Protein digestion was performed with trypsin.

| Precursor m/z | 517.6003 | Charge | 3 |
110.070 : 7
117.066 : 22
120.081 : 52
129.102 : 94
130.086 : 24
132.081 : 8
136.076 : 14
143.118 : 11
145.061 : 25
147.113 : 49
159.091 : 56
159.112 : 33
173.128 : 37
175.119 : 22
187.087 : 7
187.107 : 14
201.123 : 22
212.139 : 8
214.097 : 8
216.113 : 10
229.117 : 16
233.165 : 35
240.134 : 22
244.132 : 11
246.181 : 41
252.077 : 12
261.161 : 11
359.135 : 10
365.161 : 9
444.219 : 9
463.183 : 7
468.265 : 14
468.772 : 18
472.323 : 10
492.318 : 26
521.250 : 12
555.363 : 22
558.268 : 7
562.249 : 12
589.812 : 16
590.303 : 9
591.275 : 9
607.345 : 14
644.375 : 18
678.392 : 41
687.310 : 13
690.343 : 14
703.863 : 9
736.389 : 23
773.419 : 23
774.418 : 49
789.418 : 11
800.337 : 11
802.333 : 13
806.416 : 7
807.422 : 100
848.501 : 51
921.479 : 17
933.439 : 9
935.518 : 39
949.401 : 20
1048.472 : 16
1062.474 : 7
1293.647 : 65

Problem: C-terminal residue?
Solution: That is lysine (K).

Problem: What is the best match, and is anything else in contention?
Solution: GSIDGWKAEDFVVK 99%

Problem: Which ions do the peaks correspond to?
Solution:
117.066 a2
120.081 imm. F
129.102 y1-H2O
130.086 y1-NH3
145.061 b2
147.113 y1
159.091 imm. W
173.128 y3++
201.123 internal SI
229.117 internal ID
240.134 b3-H2O
246.181 y2
359.135 internal DGW
463.183 internal AEDF
468.265 y8++
492.318 y4
589.812 y10++
607.345 y5
703.863 y12++
736.389 y6
789.418 y7-H2O
807.422 y7
935.518 y8
1293.647 y11

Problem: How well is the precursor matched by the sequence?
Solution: The calculated m/z equals 517.5998; accordingly, the error equals +0.9 ppm.